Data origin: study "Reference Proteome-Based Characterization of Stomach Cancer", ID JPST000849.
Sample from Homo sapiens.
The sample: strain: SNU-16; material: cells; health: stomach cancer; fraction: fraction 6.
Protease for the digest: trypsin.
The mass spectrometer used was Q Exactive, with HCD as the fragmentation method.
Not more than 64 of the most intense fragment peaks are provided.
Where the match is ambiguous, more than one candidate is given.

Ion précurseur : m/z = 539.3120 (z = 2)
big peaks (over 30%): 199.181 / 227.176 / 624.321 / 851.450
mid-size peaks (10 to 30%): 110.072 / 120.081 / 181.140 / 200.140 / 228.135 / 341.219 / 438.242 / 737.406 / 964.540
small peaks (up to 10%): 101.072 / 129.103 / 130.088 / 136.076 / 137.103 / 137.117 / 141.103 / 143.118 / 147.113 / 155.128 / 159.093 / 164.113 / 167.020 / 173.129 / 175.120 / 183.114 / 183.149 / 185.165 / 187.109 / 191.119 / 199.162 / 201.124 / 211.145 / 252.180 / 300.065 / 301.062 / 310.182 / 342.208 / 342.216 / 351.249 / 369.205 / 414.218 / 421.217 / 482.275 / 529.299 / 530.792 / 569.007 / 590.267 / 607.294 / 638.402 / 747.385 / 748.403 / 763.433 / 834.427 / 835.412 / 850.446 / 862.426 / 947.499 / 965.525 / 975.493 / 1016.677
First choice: LLNIWQER[+6.0201] (firm)
Elemental formula: C43[13C]6H78N14O13 | Mass error: +1.9 ppm | Matched intensity: 73% | Cleavages seen: 7 of 7 | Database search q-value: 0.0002 | Observed mass: 1076.609 Da
Peaks accounted for: imm(Q) = 101.072, imm(W) = 159.093, y_1-NH3 = 164.113, y_1 = 181.140, a_2 = 199.181, internal LN-CO = 200.140, b_2 = 227.176, internal LN = 228.135, y_2 = 310.182, b_3 = 341.219, y_5++ = 369.205, internal NIW = 414.218, y_3-NH3 = 421.217, y_3 = 438.242, y_4-NH3 = 607.294, y_4 = 624.321, y_5 = 737.406, y_6-NH3 = 834.427, y_6 = 851.450, y_7-NH3 = 947.499, y_7 = 964.540